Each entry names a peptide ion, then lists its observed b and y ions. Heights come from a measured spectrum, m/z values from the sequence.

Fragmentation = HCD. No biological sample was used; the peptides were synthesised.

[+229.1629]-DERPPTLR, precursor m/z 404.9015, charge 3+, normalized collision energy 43
175.119 95 y1, 243.655 10 y4^2+, 288.203 13 y2, 292.182 23 y5^2+,
315.674 17 b3^2+, 345.197 100 b1, 364.200 21 b4^2+, 370.232 19 y6^2+,
389.251 20 y3, 434.754 44 y7^2+, 463.251 8 b6^2+, 474.240 33 b2,
486.303 78 y4, 583.356 78 y5, 630.341 2 b3

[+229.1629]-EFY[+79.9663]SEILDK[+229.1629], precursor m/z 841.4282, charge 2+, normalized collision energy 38
359.213 52 b1, 376.276 100 y1, 491.303 25 y2, 506.281 22 b2,
604.387 26 y3, 717.471 14 y4, 749.311 13 b3, 836.343 7 b4,
846.513 5 y5, 933.545 11 y6, 965.385 28 b5, 1078.470 14 b6,
1176.575 3 y7, 1191.554 8 b7, 1306.581 20 b8, 1323.644 6 y8

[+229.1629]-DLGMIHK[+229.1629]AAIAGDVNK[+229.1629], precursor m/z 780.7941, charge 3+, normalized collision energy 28
345.197 37 b1, 376.276 34 y1, 458.281 14 b2, 490.319 23 y2,
515.303 16 b3, 589.387 51 y3, 627.376 60 b7^2+, 646.343 43 b4,
662.894 61 b8^2+, 698.413 100 b9^2+, 704.414 12 y4, 722.948 32 y10^2+,
754.955 56 b10^2+, 759.427 61 b5, 761.435 49 y5, 790.473 34 b11^2+,
791.477 39 y11^2+, 818.984 7 b12^2+, 832.473 73 y6, 848.020 10 y12^2+,
876.498 55 b13^2+, 896.486 23 b6, 926.032 9 b14^2+, 942.050 16 y14^2+,
945.557 34 y7, 983.053 11 b15^2+, 998.593 25 y15^2+, 1016.594 32 y8,
1087.631 40 y9, 1253.744 3 b7, 1324.781 4 b8, 1395.818 3 b9,
1444.889 4 y10, 1508.902 2 b10, 1579.939 2 b11, 1751.988 2 b13

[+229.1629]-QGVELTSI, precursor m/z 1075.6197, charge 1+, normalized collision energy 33
320.182 2 y3, 358.229 40 b1, 415.250 32 b2, 514.319 48 b3,
643.361 100 b4, 756.445 60 b5, 857.493 39 b6, 944.525 17 b7

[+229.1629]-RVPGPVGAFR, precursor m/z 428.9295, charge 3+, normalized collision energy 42
175.119 93 y1, 193.639 95 b1^2+, 243.174 7 b2^2+, 291.700 7 b3^2+,
320.211 40 b4^2+, 322.187 12 y2, 323.687 12 y6^2+, 368.737 37 b5^2+,
386.271 21 b1, 393.224 10 y3, 400.724 5 y8^2+, 418.271 17 b6^2+,
446.782 78 b7^2+, 450.246 100 y4, 482.301 18 b8^2+, 485.340 3 b2,
549.314 45 y5, 555.835 4 b9^2+, 582.393 1 b3, 639.414 8 b4,
646.367 22 y6, 703.389 23 y7, 800.441 22 y8, 892.557 6 b7,
899.510 4 y9, 963.594 1 b8

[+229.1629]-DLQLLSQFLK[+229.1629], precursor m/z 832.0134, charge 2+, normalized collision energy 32
345.197 58 b1, 376.276 74 y1, 458.281 42 b2, 489.360 37 y2,
586.340 87 b3, 636.428 42 y3, 699.424 81 b4, 764.487 27 y4,
812.508 80 b5, 851.519 100 y5, 899.540 30 b6, 964.603 61 y6,
1027.599 25 b7, 1077.687 40 y7, 1174.667 29 b8, 1205.745 25 y8,
1287.751 24 b9, 1318.830 25 y9

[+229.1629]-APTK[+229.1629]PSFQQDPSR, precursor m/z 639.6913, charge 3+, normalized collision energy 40
175.119 29 y1, 262.151 2 y2, 301.207 24 b1, 359.204 100 y3,
398.260 1 b2, 428.786 13 b4^2+, 474.231 1 y4, 499.308 3 b3,
520.829 5 b6^2+, 594.363 5 b7^2+, 602.289 1 y5, 658.392 6 b8^2+,
709.883 1 y10^2+, 722.422 3 b9^2+, 730.348 1 y6, 760.407 1 y11^2+,
779.935 16 b10^2+, 808.933 8 y12^2+, 856.566 1 b4, 871.978 1 b12^2+,
877.416 2 y7, 964.448 2 y8, 1061.501 13 y9

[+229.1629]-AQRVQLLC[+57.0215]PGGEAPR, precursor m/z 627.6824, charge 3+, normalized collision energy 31
175.119 16 y1, 272.172 11 y2, 293.187 10 b3^2+, 301.207 4 b1,
342.177 22 y7^2+, 342.721 4 b4^2+, 343.209 51 y3, 406.751 10 b5^2+,
422.193 10 y8^2+, 429.266 2 b2, 463.293 14 b6^2+, 519.835 24 b7^2+,
529.273 4 y5, 585.367 1 b3, 586.294 8 y6, 599.850 55 b8^2+,
648.376 2 b9^2+, 676.887 9 b10^2+, 683.347 73 y7, 705.398 18 b11^2+,
726.891 2 y13^2+, 769.919 100 b12^2+, 790.920 6 y14^2+, 805.438 56 b13^2+,
812.494 2 b5, 843.378 34 y8, 853.964 8 b14^2+, 956.462 15 y9,
1038.662 8 b7, 1069.546 6 y10, 1198.693 6 b8, 1296.673 2 y12

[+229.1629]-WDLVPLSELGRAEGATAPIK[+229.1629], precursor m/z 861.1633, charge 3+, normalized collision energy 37
293.710 5 y3^2+, 376.276 58 y1, 416.250 22 b1, 489.360 5 y2,
531.276 100 b2, 586.413 66 y3, 621.872 2 y10^2+, 644.361 70 b3,
650.383 4 y11^2+, 657.450 15 y4, 706.925 27 y12^2+, 743.429 96 b4,
748.427 10 b11^2+, 758.497 11 y5, 771.446 2 y13^2+, 814.962 4 y14^2+,
829.534 5 y6, 840.482 3 b5, 848.467 13 b13^2+, 871.504 4 y15^2+,
876.978 3 b14^2+, 886.556 22 y7, 912.496 3 b15^2+, 920.031 77 y16^2+,
953.566 7 b6, 963.020 6 b16^2+, 969.565 13 y17^2+, 998.539 11 b17^2+,
1015.599 5 y8, 1026.107 25 y18^2+, 1040.598 3 b7, 1047.065 3 b18^2+,
1083.620 14 y19^2+, 1086.636 6 y9, 1103.607 4 b19^2+, 1169.640 6 b8,
1282.724 3 b9, 1839.054 2 y16